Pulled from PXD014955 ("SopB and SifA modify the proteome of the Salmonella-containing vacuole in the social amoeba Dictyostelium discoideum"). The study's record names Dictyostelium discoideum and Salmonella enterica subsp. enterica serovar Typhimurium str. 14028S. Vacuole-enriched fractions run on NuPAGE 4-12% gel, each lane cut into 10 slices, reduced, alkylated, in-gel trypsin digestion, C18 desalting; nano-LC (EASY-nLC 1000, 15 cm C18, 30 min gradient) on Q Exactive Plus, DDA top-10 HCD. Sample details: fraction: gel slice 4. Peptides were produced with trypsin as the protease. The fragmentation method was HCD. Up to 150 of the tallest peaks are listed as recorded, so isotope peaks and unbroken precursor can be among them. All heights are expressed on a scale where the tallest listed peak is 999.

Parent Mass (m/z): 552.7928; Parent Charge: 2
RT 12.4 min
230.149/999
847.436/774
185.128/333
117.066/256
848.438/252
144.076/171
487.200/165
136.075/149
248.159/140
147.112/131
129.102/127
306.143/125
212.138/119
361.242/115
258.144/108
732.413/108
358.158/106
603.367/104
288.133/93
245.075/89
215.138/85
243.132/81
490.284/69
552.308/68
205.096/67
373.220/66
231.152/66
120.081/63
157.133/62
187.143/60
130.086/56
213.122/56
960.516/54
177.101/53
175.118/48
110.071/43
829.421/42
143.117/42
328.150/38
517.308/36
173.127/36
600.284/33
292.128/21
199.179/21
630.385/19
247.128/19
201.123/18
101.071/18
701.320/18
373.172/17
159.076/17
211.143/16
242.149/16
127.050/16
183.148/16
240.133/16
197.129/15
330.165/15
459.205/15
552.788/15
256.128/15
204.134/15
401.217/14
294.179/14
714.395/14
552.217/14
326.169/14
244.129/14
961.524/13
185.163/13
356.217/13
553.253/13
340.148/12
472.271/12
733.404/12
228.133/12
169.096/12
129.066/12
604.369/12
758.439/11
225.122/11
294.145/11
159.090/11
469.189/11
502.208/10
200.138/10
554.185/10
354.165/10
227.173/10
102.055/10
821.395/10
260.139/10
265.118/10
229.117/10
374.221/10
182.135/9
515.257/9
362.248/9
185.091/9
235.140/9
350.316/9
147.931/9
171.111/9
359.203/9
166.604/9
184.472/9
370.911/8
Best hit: (cam)-SIDELELTK (prob. 85%); else another sequence or form (prob. 15%)
Calculated monoisotopic mass: 1103.5710 Da
Explained intensity: 64%
Protein: Major vault protein alpha (mvpA, P34118)
Protein positions: 749-757
Precursor neutral mass: 1103.571 Da
Residues whose order the peaks leave open: none
Fragment assignments: 102.06: immonium E, 117.07: a1, 129.10: y1-H2O, 130.09: y1-NH3, 147.11: y1, 187.14: internal LT-CO, 197.13: internal LT-H2O, 201.12: internal ID-CO, 215.14: internal LT, 225.12: internal EL-H2O, 229.12: internal ID, 230.15: a2, 231.15: a2 iso1, 240.13: b2-H2O, 243.13: internal EL, 245.08: internal DE, 248.16: y2, 258.14: b2, 340.15: internal IDE-H2O, 356.22: internal LEL, 358.16: internal IDE, 361.24: y3, 362.25: y3 iso1, 373.17: b3, 472.27: y4-H2O, 487.20: internal DELE, 490.28: y4, 502.21: b4, 552.79: parent²⁺, 603.37: y5, 604.37: y5 iso1, 714.40: y6-H2O, 732.41: y6, 829.42: y7-H2O, 847.44: y7, 848.44: y7 iso1, 960.52: y8, 961.52: y8 iso1